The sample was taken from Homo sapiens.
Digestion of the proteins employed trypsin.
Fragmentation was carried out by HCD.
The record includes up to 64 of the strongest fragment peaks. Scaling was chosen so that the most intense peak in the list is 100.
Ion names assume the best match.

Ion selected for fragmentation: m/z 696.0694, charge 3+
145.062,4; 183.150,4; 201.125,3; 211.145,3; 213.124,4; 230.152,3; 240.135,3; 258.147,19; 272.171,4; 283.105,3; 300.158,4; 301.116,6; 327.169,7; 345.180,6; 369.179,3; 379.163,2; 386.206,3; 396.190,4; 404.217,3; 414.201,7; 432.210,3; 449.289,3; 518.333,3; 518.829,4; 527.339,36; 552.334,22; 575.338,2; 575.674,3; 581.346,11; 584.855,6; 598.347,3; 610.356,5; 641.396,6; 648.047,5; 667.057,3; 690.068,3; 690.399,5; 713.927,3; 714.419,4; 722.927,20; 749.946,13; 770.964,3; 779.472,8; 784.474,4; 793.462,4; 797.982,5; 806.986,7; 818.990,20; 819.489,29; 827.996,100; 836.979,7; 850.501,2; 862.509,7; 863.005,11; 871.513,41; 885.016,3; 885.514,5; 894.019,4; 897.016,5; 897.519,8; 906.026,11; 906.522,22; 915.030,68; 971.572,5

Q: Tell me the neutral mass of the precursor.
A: In daltons, 2085.186, from (m/z − 1.00728) × 3.

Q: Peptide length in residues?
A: 19 residues.

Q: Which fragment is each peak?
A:
b2	145.062
internal PI-CO	183.150
internal LS	201.125
internal PI	211.145
a3	230.152
b3-H2O	240.135
b3	258.147
y2	272.171
b4-H2O	327.169
b4	345.180
a5	404.217
b5-H2O	414.201
b5	432.210
y9-H2O²⁺	518.333
y9-NH3²⁺	518.829
y9²⁺	527.339
y10²⁺	584.855
y16³⁺	610.356
y11²⁺	641.396
y17³⁺	648.047
y18³⁺	667.057
prec-H2O³⁺	690.068
prec-NH3³⁺	690.399
y12-H2O²⁺	713.927
y12-NH3²⁺	714.419
y12²⁺	722.927
y13-NH3²⁺	770.964
y13²⁺	779.472
y14-H2O²⁺	818.990
y14-NH3²⁺	819.489
y14²⁺	827.996
y15-H2O²⁺	862.509
y15-NH3²⁺	863.005
y15²⁺	871.513
y16-H2O²⁺	906.026
y16-NH3²⁺	906.522
y16²⁺	915.030
y17²⁺	971.572

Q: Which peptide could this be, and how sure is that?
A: SGLSSPIYIDLRGIVSRPR [very strong, 99%]